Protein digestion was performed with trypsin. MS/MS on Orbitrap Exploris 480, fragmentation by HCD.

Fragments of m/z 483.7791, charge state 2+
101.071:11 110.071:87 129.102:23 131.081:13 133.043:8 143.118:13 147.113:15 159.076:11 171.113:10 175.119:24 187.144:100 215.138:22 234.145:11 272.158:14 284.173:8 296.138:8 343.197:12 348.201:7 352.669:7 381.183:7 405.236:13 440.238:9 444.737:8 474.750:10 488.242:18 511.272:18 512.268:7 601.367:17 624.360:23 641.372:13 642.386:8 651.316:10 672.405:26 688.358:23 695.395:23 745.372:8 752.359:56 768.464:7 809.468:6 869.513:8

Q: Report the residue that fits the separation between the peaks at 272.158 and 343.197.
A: The observed gap, 71.039, agrees with the residue mass of alanine (A), 71.037.

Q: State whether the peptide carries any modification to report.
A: No reportable modification.

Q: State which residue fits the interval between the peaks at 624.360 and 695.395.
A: For a gap of 71.035, the match is alanine (A), with residue mass 71.037.

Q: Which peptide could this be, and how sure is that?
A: {"SALALAHQR": "99%"}

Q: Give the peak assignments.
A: immonium Q at 101.07, immonium H at 110.07, a2 at 131.08, b2 at 159.08, y1 at 175.12, b3 at 272.16, b4 at 343.20, y6(2+) at 348.20, y3 at 440.24, y4 at 511.27, y5 at 624.36, y6 at 695.40

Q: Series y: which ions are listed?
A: y1, y3, y4, y5 and y6.

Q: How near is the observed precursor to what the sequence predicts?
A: Expected m/z 483.7776; deviation +3.1 ppm.

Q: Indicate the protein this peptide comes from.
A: ATP-binding component of ABC transporter (pRL110034, Q1M703, Rhizobium johnstonii), residues 298 to 306 (other genes whose proteins hold it: 13).

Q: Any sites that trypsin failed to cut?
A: The peptide contains none.